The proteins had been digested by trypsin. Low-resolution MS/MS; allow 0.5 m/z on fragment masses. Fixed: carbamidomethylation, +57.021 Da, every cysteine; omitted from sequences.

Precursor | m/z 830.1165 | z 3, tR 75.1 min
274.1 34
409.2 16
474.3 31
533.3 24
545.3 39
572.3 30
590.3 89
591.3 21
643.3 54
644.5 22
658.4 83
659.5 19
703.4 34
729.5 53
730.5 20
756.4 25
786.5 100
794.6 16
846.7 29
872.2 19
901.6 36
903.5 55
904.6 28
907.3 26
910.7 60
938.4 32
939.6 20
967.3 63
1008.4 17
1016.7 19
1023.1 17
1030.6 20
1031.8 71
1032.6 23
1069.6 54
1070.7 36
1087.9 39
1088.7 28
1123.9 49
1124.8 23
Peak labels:
y2: 274.1
b4-H2O: 409.2
y4: 474.3
y5: 545.3
y6: 658.4
y6 13C: 659.5
y7: 729.5
y7 13C: 730.5
b14^2+: 794.6
y16^2+: 846.7
y9: 901.6
y17^2+: 910.7
y18^2+: 967.3
b19^2+: 1008.4
y10: 1030.6
y19^2+: 1031.8
y21^2+: 1123.9
Hits:
#1 IEALELQNLLEVAEATAIAAEVR and a sodium ion in place of a proton (+21.982 Da), position not fixed by the fragments (fairly confident, 90%)
Neutral mass: 2487.328 Da